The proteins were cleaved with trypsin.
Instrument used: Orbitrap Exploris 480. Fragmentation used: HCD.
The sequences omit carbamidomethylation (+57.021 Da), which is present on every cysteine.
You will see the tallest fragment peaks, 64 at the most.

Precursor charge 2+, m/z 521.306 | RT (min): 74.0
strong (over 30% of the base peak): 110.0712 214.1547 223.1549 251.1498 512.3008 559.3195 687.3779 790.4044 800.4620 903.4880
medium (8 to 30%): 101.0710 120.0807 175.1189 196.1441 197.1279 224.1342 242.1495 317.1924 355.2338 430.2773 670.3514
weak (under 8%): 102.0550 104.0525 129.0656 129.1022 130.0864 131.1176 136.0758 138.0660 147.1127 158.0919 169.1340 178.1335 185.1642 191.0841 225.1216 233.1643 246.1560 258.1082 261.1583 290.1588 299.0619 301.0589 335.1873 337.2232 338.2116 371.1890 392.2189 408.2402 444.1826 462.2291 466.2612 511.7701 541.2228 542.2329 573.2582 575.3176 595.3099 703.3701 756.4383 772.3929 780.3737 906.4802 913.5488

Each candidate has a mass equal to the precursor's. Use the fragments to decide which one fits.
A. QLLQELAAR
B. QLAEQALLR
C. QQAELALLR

Result: A, QLLQELAAR.

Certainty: high
Interpreted peaks: a1 (101.07), imm(E) (102.06), y1-NH3 (158.09), y1 (175.12), a2 (214.15), b2-NH3 (225.12), b2 (242.15), y2 (246.16), int QE (258.11), y3 (317.19), y6-H2O^2 (335.19), b3-H2O (337.22), b3 (355.23), y7-NH3^2 (392.22), y4 (430.28), b4-NH3 (466.26), parent-H2O^2 (512.30), y5 (559.32), b5-NH3 (595.31), y6-NH3 (670.35), y6 (687.38), y7 (800.46), y8 (913.55)